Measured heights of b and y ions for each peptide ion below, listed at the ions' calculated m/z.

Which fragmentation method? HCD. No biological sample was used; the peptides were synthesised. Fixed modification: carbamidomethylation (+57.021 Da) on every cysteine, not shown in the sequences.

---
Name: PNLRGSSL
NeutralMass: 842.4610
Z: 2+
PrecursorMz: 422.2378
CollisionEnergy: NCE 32
mz: [132.102, 212.103, 219.134, 313.174, 325.187, 356.690, 481.288, 519.289, 538.310, 625.342, 632.373, 712.374, 746.416]
intensity: [170, 110, 90, 20, 20, 30, 30, 110, 20, 60, 290, 140, 1000]
label: ["y1", "b2", "y2", "b6^2", "b3", "b7^2", "b4", "y5", "b5", "b6", "y6", "b7", "y7"]

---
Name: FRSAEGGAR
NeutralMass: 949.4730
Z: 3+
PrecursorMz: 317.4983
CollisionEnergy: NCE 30
mz: [152.092, 152.592, 175.119, 180.603, 196.108, 245.124, 246.156, 303.178, 304.177, 360.199, 391.209, 402.210, 462.246, 489.242, 591.289]
intensity: [160, 20, 650, 70, 50, 30, 270, 410, 360, 1000, 400, 80, 500, 120, 60]
label: ["y3^2", "b2^2", "y1", "y4^2", "b3^2", "y5^2", "y2", "y3", "b2", "y4", "b3", "y8^2", "b4", "y5", "b5"]

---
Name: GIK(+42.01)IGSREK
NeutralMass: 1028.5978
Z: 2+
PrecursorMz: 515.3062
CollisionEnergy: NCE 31
mz: [147.113, 171.113, 276.155, 341.218, 430.253, 454.302, 486.795, 519.289, 576.310, 689.394, 754.457, 859.500, 883.500]
intensity: [170, 190, 20, 750, 840, 20, 60, 60, 940, 1000, 20, 500, 60]
label: ["y1", "b2", "y2", "b3", "y7^2", "b4", "y8^2", "y4", "y5", "y6", "b7", "y7", "b8"]

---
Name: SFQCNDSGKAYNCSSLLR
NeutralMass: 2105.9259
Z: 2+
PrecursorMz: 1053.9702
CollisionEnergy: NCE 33
mz: [175.119, 235.108, 288.203, 363.166, 401.287, 488.319, 523.197, 575.351, 678.340, 735.382, 752.267, 792.875, 849.425, 872.891, 936.920, 1010.454, 1012.488, 1024.415, 1083.525, 1095.452, 1211.620, 1258.516, 1268.642, 1355.674, 1470.701, 1584.744, 1744.774]
intensity: [270, 160, 110, 160, 30, 100, 150, 160, 50, 200, 90, 90, 450, 420, 340, 90, 640, 30, 1000, 150, 160, 50, 370, 470, 130, 100, 50]
label: ["y1", "b2", "y2", "b3", "y3", "y4", "b4", "y5", "y12^2", "y6", "b6", "y14^2", "y7", "y15^2", "y16^2", "y17^2", "y8", "b9", "y9", "b10", "y10", "b11", "y11", "y12", "y13", "y14", "y15"]

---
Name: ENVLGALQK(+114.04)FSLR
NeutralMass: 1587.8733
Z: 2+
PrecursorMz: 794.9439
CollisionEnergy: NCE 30
mz: [175.119, 244.093, 288.203, 343.161, 375.235, 456.245, 503.296, 513.267, 522.303, 538.814, 567.325, 584.304, 623.867, 673.401, 697.388, 730.423, 764.441, 825.446, 892.500, 1005.584, 1067.584, 1076.621, 1133.643, 1246.727, 1345.795]
intensity: [80, 430, 50, 450, 120, 50, 40, 30, 160, 30, 40, 50, 160, 70, 30, 30, 220, 20, 290, 310, 20, 210, 1000, 350, 30]
label: ["y1", "b2", "y2", "b3", "y3", "b4", "y7^2", "b5", "y4", "y8^2", "y9^2", "b6", "y10^2", "y11^2", "b7", "y12^2", "y5", "b8", "y6", "y7", "b9", "y8", "y9", "y10", "y11"]

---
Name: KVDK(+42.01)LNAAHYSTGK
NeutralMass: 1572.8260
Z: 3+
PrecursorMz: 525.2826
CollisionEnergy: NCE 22
mz: [147.113, 204.134, 228.171, 343.198, 346.672, 370.719, 382.190, 392.214, 406.237, 417.709, 441.756, 474.730, 510.285, 531.272, 555.277, 591.817, 616.325, 626.387, 673.839, 692.336, 714.367, 723.373, 740.430, 763.373, 811.467, 834.410, 882.504, 948.453]
intensity: [40, 20, 30, 70, 250, 30, 80, 80, 240, 60, 70, 20, 320, 20, 200, 100, 200, 30, 550, 320, 170, 1000, 60, 70, 120, 30, 140, 30]
label: ["y1", "y2", "b2", "b3", "y6^2", "b6^2", "y7^2", "y4", "b7^2", "y8^2", "b8^2", "y9^2", "b9^2", "y10^2", "y5", "b10^2", "y11^2", "b5", "y12^2", "y6", "b13^2", "y13^2", "b6", "y7", "b7", "y8", "b8", "y9"]

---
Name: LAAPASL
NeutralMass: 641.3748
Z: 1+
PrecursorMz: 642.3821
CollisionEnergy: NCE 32
mz: [132.102, 185.128, 219.134, 256.166, 290.171, 353.218, 387.224, 424.255, 458.261, 511.287, 529.298]
intensity: [20, 170, 210, 80, 60, 40, 1000, 30, 200, 30, 40]
label: ["y1", "b2", "y2", "b3", "y3", "b4", "y4", "b5", "y5", "b6", "y6"]

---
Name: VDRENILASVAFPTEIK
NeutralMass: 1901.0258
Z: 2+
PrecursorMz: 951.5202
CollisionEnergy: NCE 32
mz: [147.113, 260.197, 389.239, 456.251, 490.287, 499.767, 549.301, 584.820, 587.340, 588.337, 614.289, 644.879, 658.354, 727.373, 734.408, 805.445, 840.457, 844.473, 904.514, 911.495, 991.546, 998.527, 1062.583, 1097.595, 1168.632, 1175.667, 1315.700, 1402.794, 1513.801, 1531.837, 1642.844, 1755.928]
intensity: [310, 390, 110, 40, 50, 80, 80, 180, 1000, 260, 40, 10, 30, 100, 240, 150, 150, 140, 40, 200, 80, 150, 70, 230, 510, 70, 890, 10, 60, 10, 220, 50]
label: ["y1", "y2", "y3", "b8^2", "y4", "b9^2", "b10^2", "b11^2", "y5", "y11^2", "b5", "y12^2", "b12^2", "b6", "y6", "y7", "b7", "y15^2", "y8", "b8", "y9", "b9", "y10", "b10", "b11", "y11", "b12", "y13", "b14", "y14", "b15", "b16"]

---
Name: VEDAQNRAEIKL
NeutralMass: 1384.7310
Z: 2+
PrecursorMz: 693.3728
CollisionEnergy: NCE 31
mz: [229.118, 260.197, 344.145, 373.281, 507.236, 521.804, 579.317, 627.826, 643.839, 971.563, 1013.465, 1126.549, 1157.627]
intensity: [210, 390, 120, 150, 90, 110, 110, 110, 120, 110, 1000, 800, 210]
label: ["b2", "y2", "b3", "y3", "b9^2", "y9^2", "y10^2", "b11^2", "y11^2", "y8", "b9", "b10", "y10"]

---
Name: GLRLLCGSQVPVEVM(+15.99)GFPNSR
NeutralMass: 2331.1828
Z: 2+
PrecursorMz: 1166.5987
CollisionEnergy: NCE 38
mz: [171.113, 175.119, 262.151, 327.214, 473.247, 542.800, 553.382, 620.315, 674.340, 677.337, 713.413, 770.434, 857.466, 985.525, 1084.593, 1280.714, 1409.757, 1508.825]
intensity: [333, 667, 200, 600, 1000, 67, 133, 133, 67, 733, 200, 67, 133, 533, 933, 133, 733, 133]
label: ["b2", "y1", "y2", "b3", "y4", "b10^2", "b5", "y5", "y12^2", "y6", "b6", "b7", "b8", "b9", "b10", "b12", "b13", "b14"]